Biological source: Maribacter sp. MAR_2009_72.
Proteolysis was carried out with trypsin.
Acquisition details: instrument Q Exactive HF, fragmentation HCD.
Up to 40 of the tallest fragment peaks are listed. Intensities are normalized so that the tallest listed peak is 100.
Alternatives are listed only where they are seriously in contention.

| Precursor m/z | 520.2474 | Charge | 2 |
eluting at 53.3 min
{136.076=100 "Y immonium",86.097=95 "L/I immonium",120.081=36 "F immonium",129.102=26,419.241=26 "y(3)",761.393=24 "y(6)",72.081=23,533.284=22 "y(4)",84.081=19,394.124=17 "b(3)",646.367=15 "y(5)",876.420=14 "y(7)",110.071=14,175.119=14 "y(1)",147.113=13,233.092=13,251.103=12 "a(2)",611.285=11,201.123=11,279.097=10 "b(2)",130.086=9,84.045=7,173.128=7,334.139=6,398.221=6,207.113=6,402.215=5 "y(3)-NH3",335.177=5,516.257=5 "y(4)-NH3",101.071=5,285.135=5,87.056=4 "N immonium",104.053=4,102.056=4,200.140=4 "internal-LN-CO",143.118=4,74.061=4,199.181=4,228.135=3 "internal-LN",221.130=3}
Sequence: YDDLNPFR (prob. 99%)
Modified residues: none
Precursor mass error: +3.1 ppm
Share of listed intensity explained: 66%
Bonds covered: 6 of 7
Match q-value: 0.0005
Measured neutral mass: 1038.480 Da
Residues whose order the peaks leave open: P6-F7